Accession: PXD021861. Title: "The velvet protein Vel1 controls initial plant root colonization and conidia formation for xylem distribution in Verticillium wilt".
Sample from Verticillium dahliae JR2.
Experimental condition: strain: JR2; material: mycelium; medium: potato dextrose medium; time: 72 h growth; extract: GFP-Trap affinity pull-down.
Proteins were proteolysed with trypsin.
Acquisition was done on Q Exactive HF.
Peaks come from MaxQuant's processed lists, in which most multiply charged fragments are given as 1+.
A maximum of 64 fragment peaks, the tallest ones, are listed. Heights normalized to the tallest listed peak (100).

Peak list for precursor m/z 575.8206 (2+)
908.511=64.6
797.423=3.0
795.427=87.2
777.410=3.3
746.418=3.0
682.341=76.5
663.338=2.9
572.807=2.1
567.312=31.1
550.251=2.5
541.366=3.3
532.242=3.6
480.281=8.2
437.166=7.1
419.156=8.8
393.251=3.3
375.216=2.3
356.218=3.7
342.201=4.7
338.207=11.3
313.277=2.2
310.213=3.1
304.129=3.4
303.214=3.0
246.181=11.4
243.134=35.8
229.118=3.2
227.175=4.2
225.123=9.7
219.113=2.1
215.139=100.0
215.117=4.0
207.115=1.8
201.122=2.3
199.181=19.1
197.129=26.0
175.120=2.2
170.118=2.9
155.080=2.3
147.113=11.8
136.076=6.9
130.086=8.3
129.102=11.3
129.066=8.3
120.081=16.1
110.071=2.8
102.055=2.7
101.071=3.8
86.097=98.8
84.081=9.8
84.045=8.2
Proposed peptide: EIILDSSFVK, probability 99%
Formula: C53H87N11O17
Intensity explained: 86%
Bond coverage: 8 of 9
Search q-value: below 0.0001
Protein: Leukotriene A(4) hydrolase (BJF96_g2708, A0A2J8CB68)
Protein's organism: Verticillium dahliae
Neutral mass: 1149.627 Da
Identified fragments:
a2: 215.14
L/I immonium: 86.10
y7: 795.43
y6: 682.34
y8: 908.51
b2: 243.13
y5: 567.31
internal II-CO: 199.18
F immonium: 120.08
y1: 147.11
y2: 246.18
b3-H2O: 338.21
y1-H2O: 129.10
K-NH3 immonium: 84.08
b2-H2O: 225.12
y1-NH3: 130.09
y4: 480.28
E-H2O immonium: 84.05
internal DSSF: 437.17
internal ILD: 342.20
internal II: 227.18
b3: 356.22
y3: 393.25
y7-H2O: 777.41
internal LD: 229.12
a1: 102.06
internal LD-CO: 201.12